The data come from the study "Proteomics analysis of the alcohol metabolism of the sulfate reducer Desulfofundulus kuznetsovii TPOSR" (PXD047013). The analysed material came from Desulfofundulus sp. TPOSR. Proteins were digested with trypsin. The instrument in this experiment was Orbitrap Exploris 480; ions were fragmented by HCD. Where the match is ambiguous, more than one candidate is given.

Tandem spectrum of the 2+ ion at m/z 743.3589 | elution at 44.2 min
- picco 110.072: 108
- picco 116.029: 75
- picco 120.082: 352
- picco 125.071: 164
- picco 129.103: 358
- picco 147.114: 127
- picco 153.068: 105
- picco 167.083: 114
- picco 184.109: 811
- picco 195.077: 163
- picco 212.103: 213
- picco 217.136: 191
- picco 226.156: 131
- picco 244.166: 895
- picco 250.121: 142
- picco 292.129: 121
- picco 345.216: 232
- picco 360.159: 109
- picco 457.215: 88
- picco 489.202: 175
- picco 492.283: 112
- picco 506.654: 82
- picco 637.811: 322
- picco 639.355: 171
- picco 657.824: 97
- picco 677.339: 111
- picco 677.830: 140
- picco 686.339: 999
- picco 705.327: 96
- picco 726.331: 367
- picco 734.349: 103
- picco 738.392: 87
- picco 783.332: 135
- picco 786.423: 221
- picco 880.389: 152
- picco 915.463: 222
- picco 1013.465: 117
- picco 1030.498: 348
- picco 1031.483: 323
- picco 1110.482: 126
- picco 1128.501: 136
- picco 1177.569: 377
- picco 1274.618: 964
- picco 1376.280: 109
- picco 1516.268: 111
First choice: NPPFDEFFFTPK [0.99]
Modifications: none; Chemical formula: C74H96N14O19; Theoretical neutral mass: 1484.6976 Da; Cleavages seen: 11 of 11; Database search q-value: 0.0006; Specificity: one end was not made by the enzyme; Order taken from the database: none
Fragment matches: y1 at 147.114, y2 at 244.166, y3 at 345.216, y4 at 492.283, y5 at 639.355, y6 at 786.423, y7 at 915.463, y8 at 1030.498, y9 at 1177.569, y10 at 1274.618, y10++ at 637.811, y11++ at 686.339, b2 at 212.103, y1-H2O at 129.103, y2-H2O at 226.156, y8-NH3 at 1013.465, y11-H2O++ at 677.339, y11-NH3++ at 677.830, b2-NH3 at 195.077, b3-NH3 at 292.129, a2 at 184.109, p-H2O++ at 734.349, PFD internal at 360.159, PPFD internal at 457.215, PFDE internal at 489.202, immonium F at 120.082